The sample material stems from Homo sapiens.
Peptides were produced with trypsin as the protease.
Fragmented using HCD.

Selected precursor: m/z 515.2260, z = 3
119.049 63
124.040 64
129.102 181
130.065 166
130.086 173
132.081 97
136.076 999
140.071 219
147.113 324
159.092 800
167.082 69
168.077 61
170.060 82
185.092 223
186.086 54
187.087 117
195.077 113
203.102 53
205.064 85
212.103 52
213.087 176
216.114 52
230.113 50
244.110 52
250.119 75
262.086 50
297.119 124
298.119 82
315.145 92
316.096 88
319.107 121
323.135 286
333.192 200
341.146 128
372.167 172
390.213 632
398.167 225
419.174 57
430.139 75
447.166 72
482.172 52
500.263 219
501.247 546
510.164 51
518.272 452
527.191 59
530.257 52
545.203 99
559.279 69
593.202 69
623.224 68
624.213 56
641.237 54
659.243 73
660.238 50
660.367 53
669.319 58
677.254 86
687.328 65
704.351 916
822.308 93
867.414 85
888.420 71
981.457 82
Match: ETQGM(ox)NYWQGWK (prob. 0.99)
Theoretical neutral mass: 1542.6562 Da; Precursor error: +0.0 ppm; Cleavages seen: 7 of 11; Precursor neutral mass: 1542.656 Da
Explained peaks:
129.10,y(1)-H2O
130.09,y(1)-NH3
136.08,immonium Y
147.11,y(1)
159.09,immonium W
186.09,int. QG
203.10,a(2)
205.06,int. GM(ox)
212.10,int. TQ-H2O
213.09,b(2)-H2O
216.11,int. GW-CO
230.11,int. TQ
244.11,int. GW
262.09,int. M(ox)N
315.15,int. WQ
319.11,int. GM(ox)N
333.19,y(2)
341.15,b(3)-H2O
372.17,int. WQG
390.21,y(3)
398.17,b(4)-H2O
447.17,int. QGM(ox)N
482.17,int. GM(ox)NY
500.26,y(4)-H2O
501.25,y(4)-NH3
518.27,y(4)
545.20,b(5)-H2O
659.24,b(6)-H2O
677.25,b(6)
687.33,y(5)-NH3
704.35,y(5)
822.31,b(7)-H2O
867.41,y(6)
981.46,y(7)